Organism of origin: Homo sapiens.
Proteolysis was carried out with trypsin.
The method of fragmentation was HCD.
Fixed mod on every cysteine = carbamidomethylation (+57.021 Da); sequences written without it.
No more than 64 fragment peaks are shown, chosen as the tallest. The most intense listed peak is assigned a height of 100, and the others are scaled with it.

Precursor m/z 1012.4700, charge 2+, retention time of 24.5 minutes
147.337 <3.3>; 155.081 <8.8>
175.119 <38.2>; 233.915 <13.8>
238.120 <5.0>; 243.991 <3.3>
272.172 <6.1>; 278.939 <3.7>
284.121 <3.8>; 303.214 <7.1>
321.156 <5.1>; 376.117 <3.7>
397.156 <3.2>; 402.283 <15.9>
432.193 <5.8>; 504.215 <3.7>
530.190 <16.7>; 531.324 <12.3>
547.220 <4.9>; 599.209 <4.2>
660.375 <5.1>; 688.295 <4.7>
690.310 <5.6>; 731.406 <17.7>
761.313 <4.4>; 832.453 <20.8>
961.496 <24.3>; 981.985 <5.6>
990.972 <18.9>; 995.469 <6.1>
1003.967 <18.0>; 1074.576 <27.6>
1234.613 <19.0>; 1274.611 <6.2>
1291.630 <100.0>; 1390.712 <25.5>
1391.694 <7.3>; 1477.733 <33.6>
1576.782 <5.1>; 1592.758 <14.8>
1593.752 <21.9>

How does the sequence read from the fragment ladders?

The precursor, m/z 1012.4700 with charge state 2+, has neutral mass 2022.925 Da.

y ladder as read from the C-terminus, with water plus a proton (19.018) as the base:
y1 175.119: +156.101 = R
y2 303.214: +128.095 = K
y3 402.283: +99.069 = V
y4 531.324: +129.041 = E
y5 660.375: +129.051 = E
y6 731.406: +71.031 = A
y7 832.453: +101.047 = T
y8 961.496: +129.043 = E
y9 1074.576: +113.080 = L/I
y10 1234.613: +160.037 = C(+57.02)
y11 1291.630: +57.017 = G
y12 1390.712: +99.082 = V
y13 1477.733: +87.021 = S
y14 1592.758: +115.025 = D
Gap between the last y ion and the whole peptide (MH+): 431.17 = a gap of unknown composition

In the b series, reading runs from the N-terminus and begins at a proton (1.007):
b? 432.193: +431.186 = a gap of unknown composition
b? 547.220: +115.027 = D

Sequence with mass gaps: <gap 431.186>DSVGCLETAEEVKR. L is written for L/I.

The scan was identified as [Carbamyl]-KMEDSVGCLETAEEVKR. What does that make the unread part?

[Carbamyl]-KME accounts for the 431.186 gap (calc. 431.184).
The peptide's calculated mass is 2022.935 Da.

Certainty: probable, 90%
Fragment ions: 175.119 -> y1 | 303.214 -> y2 | 376.117 -> int MED | 402.283 -> y3 | 432.193 -> b3 | 504.215 -> int CLET | 530.190 -> b4-17 | 531.324 -> y4 | 547.220 -> b4 | 660.375 -> y5 | 731.406 -> y6 | 832.453 -> y7 | 961.496 -> y8 | 1003.967 -> precursor-17(2+) | 1074.576 -> y9 | 1234.613 -> y10 | 1274.611 -> y11-17 | 1291.630 -> y11 | 1390.712 -> y12 | 1477.733 -> y13 | 1592.758 -> y14 | 1593.752 -> y14+i